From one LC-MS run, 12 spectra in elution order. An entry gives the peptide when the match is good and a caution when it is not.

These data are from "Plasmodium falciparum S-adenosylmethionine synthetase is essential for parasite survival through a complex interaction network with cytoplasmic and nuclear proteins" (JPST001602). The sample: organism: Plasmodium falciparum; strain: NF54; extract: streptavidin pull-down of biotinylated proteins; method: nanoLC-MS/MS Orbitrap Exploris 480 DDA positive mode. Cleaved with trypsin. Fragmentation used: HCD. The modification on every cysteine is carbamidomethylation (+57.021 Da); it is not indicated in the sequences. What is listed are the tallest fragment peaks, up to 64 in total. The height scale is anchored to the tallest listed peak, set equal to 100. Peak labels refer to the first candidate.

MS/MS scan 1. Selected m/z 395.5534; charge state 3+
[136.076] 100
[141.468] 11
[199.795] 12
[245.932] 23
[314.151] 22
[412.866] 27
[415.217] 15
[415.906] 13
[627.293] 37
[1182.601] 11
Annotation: no assignments
Possible peptides: unknown

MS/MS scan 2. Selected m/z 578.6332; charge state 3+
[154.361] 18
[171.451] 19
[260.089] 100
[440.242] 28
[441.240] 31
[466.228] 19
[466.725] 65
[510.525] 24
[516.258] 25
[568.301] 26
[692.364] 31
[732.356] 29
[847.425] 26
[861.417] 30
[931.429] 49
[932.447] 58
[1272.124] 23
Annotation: no assignments
Possible peptides: not identified

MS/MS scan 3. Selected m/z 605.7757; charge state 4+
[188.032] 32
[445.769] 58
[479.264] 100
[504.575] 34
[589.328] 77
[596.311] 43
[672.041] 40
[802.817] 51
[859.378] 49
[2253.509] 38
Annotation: 589.328 -> y5; 802.817 -> b13^2+
Possible peptides:
- RNNEMDEKNDDENNIQSNLK	60%

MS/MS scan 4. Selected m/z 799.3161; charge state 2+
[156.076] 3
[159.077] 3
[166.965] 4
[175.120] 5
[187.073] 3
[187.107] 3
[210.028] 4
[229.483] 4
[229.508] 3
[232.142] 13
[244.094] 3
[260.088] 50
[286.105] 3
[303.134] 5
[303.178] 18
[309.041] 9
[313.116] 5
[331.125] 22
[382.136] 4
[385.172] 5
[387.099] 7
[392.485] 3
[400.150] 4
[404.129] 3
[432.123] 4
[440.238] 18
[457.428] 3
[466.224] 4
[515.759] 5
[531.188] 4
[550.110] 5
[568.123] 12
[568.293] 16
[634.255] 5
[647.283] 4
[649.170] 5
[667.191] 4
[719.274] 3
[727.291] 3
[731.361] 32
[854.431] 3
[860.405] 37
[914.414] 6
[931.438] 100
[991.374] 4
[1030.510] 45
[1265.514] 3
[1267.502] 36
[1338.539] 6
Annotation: no assignments
Possible peptides: not identified

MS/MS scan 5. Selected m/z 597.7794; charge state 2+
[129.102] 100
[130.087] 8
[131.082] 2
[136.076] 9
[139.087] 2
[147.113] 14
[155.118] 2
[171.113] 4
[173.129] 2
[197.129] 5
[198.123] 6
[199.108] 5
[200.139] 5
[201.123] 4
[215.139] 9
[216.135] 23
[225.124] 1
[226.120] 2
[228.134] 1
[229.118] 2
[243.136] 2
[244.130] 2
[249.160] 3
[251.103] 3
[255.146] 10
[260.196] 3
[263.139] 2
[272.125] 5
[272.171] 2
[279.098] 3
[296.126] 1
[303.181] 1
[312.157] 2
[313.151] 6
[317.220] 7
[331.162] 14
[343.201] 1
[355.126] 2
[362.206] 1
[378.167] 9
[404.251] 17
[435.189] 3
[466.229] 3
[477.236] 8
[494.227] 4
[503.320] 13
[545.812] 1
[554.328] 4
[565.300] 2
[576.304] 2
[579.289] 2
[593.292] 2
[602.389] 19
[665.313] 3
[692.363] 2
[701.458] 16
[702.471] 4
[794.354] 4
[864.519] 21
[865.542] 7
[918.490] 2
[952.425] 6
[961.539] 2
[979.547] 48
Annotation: 129.102 -> y1-H2O; 130.087 -> y1-NH3; 147.113 -> y1; 215.139 -> a2; 225.124 -> b2-H2O; 243.136 -> b2; 312.157 -> b3-H2O; 665.313 -> y5; 794.354 -> y6; 952.425 -> y8
Possible peptides:
- ELSAENCLMK	75%
Probable second peptide in the scan: SKDYVVVSGLK (2+, m/z 597.84): 216.135 -> b2; 260.196 -> y2; 317.220 -> y3; 331.162 -> b3; 404.251 -> y4; 494.227 -> b4; 503.320 -> y5; 593.292 -> b5; 602.389 -> y6; 692.363 -> b6; 701.458 -> y7; 864.519 -> y8; 979.547 -> y9

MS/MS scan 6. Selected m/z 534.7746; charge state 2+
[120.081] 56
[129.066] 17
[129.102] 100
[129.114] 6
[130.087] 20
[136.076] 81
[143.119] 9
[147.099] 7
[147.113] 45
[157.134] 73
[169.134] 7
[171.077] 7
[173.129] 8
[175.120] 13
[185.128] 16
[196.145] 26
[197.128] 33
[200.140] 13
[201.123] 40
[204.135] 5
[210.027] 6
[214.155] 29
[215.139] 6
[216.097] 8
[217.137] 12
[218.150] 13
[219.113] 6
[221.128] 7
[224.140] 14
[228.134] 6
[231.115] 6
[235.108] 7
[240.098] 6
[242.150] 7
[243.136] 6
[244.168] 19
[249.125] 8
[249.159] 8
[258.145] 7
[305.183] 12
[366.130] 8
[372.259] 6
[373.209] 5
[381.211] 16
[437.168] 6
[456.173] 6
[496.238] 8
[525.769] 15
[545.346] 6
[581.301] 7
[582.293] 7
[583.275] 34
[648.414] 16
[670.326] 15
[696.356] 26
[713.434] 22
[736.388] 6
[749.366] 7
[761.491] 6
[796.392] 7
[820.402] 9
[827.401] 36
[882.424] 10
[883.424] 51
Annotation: no assignments
Possible peptides: unidentified

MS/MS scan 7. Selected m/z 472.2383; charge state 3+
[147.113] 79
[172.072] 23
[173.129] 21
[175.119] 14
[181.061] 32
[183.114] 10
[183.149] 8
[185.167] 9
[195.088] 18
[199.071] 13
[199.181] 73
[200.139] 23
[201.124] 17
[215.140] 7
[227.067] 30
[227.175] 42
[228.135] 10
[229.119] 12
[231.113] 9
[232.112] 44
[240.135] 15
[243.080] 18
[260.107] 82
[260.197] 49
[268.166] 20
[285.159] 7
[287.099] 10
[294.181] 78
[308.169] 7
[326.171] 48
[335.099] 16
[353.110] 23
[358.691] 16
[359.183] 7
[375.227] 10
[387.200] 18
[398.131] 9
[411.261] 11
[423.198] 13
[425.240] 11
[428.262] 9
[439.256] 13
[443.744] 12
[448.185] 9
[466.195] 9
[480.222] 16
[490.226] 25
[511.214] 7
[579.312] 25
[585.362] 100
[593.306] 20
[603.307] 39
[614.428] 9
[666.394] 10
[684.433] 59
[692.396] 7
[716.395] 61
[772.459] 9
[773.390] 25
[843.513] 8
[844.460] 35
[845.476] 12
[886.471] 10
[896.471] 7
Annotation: 147.113 -> y1; 200.139 -> a2; 228.135 -> b2; 260.197 -> y2; 387.200 -> y6^2+; 443.744 -> y7^2+; 511.214 -> b5-H2O; 773.390 -> y6; 886.471 -> y7
Possible peptides:
- LNDDAIFNDHIK	45%
- INNNENINNLDK	15%
Probable second peptide in the scan: VCVPLDIK (2+, m/z 472.27): 260.107 -> b2; 375.227 -> y3; 585.362 -> y5; 684.433 -> y6; 844.460 -> y7

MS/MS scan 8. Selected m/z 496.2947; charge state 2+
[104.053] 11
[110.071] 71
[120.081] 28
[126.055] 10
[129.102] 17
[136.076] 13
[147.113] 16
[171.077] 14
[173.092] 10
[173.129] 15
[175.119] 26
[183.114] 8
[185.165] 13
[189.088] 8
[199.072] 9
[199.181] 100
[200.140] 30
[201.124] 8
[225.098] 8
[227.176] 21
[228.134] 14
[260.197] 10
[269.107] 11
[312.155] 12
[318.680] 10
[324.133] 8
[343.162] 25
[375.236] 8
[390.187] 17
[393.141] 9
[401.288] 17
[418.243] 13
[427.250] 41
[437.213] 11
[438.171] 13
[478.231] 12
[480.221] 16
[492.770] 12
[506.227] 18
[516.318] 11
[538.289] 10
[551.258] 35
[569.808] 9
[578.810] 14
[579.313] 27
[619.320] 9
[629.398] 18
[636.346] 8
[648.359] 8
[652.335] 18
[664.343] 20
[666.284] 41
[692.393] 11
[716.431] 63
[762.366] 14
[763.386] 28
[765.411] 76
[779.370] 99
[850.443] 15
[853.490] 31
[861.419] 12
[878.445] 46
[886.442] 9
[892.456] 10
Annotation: 129.102 -> y1-H2O; 136.076 -> immonium Y; 147.113 -> y1; 199.181 -> a2; 227.176 -> b2; 260.197 -> y2; 538.289 -> y4; 652.335 -> y5; 765.411 -> y6
Possible peptides:
- LILNDYIK	80%
Probable second peptide in the scan: ESLATMHSLDIIR (3+, m/z 495.93): 175.119 -> y1; 401.288 -> y3; 516.318 -> y4; 629.398 -> y5; 716.431 -> y6; 853.490 -> y7

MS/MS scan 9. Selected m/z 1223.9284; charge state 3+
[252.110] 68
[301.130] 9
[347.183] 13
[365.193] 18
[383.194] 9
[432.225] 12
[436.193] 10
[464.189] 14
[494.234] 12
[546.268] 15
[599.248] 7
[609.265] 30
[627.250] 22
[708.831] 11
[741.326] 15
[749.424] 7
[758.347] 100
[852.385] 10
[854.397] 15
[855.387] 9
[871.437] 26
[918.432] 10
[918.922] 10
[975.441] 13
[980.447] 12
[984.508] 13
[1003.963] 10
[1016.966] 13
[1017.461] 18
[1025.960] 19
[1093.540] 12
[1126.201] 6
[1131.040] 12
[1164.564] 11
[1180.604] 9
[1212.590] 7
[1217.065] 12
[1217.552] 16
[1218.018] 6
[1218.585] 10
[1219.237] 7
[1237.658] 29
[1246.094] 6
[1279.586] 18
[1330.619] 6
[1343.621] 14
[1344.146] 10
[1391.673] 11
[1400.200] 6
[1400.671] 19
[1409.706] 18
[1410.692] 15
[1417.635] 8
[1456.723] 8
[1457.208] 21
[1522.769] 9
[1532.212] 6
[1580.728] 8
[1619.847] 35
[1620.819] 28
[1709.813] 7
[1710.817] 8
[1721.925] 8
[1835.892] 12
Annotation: no assignments
Possible peptides: unknown

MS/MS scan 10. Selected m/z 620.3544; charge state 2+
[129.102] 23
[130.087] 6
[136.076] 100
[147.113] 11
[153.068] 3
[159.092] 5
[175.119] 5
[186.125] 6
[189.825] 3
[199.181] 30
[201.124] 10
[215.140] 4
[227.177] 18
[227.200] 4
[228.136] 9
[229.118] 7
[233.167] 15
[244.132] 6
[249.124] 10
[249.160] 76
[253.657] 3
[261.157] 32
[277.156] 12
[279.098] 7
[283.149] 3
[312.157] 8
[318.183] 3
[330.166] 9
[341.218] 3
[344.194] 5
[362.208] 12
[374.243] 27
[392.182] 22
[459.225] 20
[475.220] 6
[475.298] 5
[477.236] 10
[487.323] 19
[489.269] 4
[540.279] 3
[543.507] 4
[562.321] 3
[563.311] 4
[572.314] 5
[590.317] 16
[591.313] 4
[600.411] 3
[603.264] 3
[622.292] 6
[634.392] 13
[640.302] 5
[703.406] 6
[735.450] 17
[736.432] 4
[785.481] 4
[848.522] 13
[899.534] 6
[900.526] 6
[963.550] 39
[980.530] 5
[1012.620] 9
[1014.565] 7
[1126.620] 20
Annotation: 129.102 -> y1-H2O; 130.087 -> y1-NH3; 147.113 -> y1; 244.132 -> b2; 374.243 -> y3; 487.323 -> y4; 600.411 -> y5; 622.292 -> b6-H2O; 640.302 -> b6; 980.530 -> b9
Possible peptides:
- KDHTASLLNLK	65%

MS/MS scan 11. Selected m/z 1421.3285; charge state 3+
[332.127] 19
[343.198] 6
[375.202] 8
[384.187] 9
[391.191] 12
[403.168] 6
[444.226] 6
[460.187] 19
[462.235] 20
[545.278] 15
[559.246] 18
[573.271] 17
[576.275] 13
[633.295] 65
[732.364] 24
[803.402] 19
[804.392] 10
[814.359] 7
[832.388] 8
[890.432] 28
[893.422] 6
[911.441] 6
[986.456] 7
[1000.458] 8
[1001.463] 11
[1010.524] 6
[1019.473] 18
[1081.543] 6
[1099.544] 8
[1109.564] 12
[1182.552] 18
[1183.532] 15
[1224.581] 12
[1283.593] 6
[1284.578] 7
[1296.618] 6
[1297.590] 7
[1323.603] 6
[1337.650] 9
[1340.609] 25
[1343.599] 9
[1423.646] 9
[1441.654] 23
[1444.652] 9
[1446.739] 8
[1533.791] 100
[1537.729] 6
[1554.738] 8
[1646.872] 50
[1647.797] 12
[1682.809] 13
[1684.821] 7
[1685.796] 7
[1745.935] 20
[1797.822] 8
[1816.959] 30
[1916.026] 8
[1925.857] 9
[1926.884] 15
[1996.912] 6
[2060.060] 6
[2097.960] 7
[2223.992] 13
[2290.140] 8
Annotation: no assignments
Possible peptides: none found

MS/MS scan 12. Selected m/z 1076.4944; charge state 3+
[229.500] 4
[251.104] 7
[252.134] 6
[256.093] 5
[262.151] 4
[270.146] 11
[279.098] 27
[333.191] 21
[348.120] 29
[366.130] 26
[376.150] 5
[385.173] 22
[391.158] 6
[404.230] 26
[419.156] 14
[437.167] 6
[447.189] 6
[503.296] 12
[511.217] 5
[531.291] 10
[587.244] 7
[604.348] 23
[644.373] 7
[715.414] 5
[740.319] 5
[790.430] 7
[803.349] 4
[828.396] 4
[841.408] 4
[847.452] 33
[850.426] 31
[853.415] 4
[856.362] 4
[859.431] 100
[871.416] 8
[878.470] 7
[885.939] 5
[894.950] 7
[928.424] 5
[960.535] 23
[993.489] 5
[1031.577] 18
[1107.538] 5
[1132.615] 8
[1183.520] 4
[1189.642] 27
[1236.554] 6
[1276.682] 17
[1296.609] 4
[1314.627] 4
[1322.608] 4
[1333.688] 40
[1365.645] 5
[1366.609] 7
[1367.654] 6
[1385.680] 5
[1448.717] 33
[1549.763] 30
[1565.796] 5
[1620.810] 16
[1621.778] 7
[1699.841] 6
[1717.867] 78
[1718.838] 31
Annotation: 251.104 -> a2; 279.098 -> b2; 531.291 -> y4; 644.373 -> y5; 715.414 -> y6; 878.470 -> y7; 993.489 -> y8; 1107.538 -> y9; 1365.645 -> y11
Possible peptides:
- DYFGGSVEIPDFSTFSLEENDYAINIER	90%
Elemental formula: C145H207N33O51
Precursor error: -0.2 ppm
Bond coverage: 8 of 27